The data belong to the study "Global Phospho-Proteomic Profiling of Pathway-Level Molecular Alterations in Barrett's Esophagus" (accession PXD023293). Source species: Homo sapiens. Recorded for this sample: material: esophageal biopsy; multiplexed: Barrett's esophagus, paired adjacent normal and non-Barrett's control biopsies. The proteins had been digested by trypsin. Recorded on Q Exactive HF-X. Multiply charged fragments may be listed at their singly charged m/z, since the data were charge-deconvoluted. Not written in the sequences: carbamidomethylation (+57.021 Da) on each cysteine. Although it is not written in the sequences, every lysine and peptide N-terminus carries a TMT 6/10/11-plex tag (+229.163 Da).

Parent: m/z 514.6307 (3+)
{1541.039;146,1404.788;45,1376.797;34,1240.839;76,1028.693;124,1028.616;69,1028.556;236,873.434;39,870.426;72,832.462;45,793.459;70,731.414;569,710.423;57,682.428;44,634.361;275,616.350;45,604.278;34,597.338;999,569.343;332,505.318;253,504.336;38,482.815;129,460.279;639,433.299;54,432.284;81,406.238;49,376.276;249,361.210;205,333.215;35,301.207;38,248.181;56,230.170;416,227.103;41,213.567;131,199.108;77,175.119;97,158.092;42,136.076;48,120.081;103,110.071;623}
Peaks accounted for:
* 376.276 = y(1)
* 505.318 = y(2)
* 634.361 = y(3)
* 731.414 = y(4)
* 832.462 = y(5)
* 361.210 = b(1)
* 460.279 = b(2)
* 597.338 = b(3)
* 710.423 = b(4)
* 406.238 = b(5)^2+
* 616.350 = y(3)-H2O
* 793.459 = b(5)-H2O
* 333.215 = a(1)
* 432.284 = a(2)
* 569.343 = a(3)
* 682.428 = a(4)
* 199.108 = internal TP
* 227.103 = internal PE
* 110.071 = imm. H
* 230.170 = cleaved tag
Best candidate: MVHLTPEEK - 0.99
Modified residues: only the fixed ones
Theoretical neutral mass: 1540.8689 Da
Bonds covered: 8 of 8
Neutral mass: 1540.870 Da
Residues whose order the peaks leave open: none